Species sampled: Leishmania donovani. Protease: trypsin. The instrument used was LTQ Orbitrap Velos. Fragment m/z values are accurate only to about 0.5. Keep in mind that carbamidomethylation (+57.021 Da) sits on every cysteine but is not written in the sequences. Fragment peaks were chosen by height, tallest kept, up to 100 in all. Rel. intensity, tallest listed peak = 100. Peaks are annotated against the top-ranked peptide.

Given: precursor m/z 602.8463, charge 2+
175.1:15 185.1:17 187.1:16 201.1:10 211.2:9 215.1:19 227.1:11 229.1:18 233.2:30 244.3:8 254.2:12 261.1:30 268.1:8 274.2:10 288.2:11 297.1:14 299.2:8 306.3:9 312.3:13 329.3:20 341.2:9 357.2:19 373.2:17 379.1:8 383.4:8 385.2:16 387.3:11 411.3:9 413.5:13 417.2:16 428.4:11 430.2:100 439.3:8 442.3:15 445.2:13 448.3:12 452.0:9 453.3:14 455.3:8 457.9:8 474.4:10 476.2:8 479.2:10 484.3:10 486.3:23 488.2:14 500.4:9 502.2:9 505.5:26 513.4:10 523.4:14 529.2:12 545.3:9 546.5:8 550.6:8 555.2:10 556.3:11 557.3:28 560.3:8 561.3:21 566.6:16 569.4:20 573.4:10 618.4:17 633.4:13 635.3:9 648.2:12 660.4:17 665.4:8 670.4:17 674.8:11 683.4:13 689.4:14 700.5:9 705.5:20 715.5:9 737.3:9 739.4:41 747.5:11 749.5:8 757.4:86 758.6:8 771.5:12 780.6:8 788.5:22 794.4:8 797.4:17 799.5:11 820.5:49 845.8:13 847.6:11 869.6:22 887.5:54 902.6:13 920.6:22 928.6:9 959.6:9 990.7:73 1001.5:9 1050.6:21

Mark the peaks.
ion	m/z
b8	757.4
y10	990.7
y8	820.5
b8-H2O	739.4
y7	705.5
b2	215.1
y6	618.4
a2	187.1
b4	385.2
y4	448.3
b3-H2O	254.2
b7	700.5
b5	500.4

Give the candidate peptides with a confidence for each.
1. ITGLDSLGSTLK, 99%

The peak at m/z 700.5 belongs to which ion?
The ion observed at m/z 700.5 is b7. It represents the first 7 residues (ITGLDSL), charge 1+.

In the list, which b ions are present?
b2, b4, b5, b7 and b8.